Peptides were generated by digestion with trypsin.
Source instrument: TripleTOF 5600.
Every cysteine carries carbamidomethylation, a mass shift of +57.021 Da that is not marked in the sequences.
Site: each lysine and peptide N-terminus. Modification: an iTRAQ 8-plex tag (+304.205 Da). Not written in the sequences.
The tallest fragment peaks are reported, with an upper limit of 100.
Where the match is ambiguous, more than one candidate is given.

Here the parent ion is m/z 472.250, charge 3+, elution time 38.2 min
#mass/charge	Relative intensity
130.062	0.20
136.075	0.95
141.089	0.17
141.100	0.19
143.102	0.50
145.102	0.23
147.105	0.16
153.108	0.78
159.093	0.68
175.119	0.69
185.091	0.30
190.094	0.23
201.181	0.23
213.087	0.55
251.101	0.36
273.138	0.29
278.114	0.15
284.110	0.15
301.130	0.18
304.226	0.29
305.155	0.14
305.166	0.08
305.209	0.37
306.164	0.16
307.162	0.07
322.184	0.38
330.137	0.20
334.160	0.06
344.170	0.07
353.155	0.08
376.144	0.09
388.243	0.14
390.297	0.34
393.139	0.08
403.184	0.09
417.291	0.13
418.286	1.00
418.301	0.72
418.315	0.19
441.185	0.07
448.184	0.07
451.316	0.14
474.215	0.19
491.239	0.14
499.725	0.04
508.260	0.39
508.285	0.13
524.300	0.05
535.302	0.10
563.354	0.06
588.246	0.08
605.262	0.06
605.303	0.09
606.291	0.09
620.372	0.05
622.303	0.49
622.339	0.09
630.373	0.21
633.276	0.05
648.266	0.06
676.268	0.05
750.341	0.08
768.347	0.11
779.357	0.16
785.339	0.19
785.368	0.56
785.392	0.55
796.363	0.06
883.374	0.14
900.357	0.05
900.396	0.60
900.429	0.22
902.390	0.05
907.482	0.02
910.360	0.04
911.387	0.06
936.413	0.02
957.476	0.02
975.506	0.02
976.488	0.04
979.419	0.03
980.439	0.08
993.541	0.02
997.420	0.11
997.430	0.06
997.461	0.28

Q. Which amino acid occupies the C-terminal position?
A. Arginine [R].

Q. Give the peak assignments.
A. 175.119 [y1 +R] | 322.184 [y2 +F] | 508.260 [y3 +W] | 622.303 [y4 +N] | 785.368 [y5 +Y] | 900.396 [y6 +D] | 997.461 [y7 +P] | 418.301 [b1 +L] | 630.373 [b3 +PD] | 907.482 [b5 +YN] | 305.166 [y2-NH3] | 491.239 [y3-NH3] | 768.347 [y5-NH3] | 883.374 [y6-NH3] | 979.419 [y7-H2O] | 980.439 [y7-NH3] | 390.297 [a1] | 376.144 [int. PDY] | 393.139 [int. DYN] | 676.268 [int. PDYNW] | 136.075 [imm(Y)] | 159.093 [imm(W)] | 305.209 [intact tag]

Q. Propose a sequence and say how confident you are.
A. LPDYNWFR (prob. 99%)

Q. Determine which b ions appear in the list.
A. b1, b3 and b5.

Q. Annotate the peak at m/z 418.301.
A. The ion b1 accounts for m/z 418.301: the first residue (L), charge 1+.

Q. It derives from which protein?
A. mitochondrial processing peptidase (Ahy_A07g036377, A0A445CG04), residues 515 to 522; number of other genes with the same peptide: 1.